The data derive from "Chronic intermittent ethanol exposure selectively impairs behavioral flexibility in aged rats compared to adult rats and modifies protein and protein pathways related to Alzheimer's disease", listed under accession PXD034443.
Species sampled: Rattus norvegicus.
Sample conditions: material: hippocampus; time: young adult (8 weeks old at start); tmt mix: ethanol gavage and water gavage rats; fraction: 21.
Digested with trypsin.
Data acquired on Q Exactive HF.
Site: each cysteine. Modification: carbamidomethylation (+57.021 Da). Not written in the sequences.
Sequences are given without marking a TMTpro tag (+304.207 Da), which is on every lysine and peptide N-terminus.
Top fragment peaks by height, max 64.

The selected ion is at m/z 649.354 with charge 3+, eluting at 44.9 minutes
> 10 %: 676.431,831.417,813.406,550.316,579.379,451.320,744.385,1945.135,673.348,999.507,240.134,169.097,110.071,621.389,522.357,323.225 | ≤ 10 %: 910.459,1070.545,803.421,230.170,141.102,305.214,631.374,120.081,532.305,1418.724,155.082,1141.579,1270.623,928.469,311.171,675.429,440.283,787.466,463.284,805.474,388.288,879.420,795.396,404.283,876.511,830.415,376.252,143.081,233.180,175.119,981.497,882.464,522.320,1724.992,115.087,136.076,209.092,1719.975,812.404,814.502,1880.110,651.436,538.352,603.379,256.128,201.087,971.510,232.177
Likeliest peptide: VN[Ammonia-loss]GDASPAAAEPGAK [70%]
Observed mass: 1945.040 Da
Assignments: AA-CO internal (115.087), PA-CO internal (141.102), AA internal (143.081), PG internal (155.082), PA internal (169.097), AE internal (201.087), PAA internal (240.134), ASP internal (256.128), intact tag (305.214), PAAA internal (311.171), b1 (404.283), y1 (451.320), y2 (522.357), y3 (579.379), b4 (673.348), y4 (676.431), b5 (744.385), y5-H2O (787.466), a6 (803.421), y5 (805.474), b6-H2O (813.406), b6 (831.417), y6 (876.511), b7-H2O (910.459), b7 (928.469), a8 (971.510), b8-H2O (981.497), b8 (999.507), b9 (1070.545), b10 (1141.579), b11 (1270.623)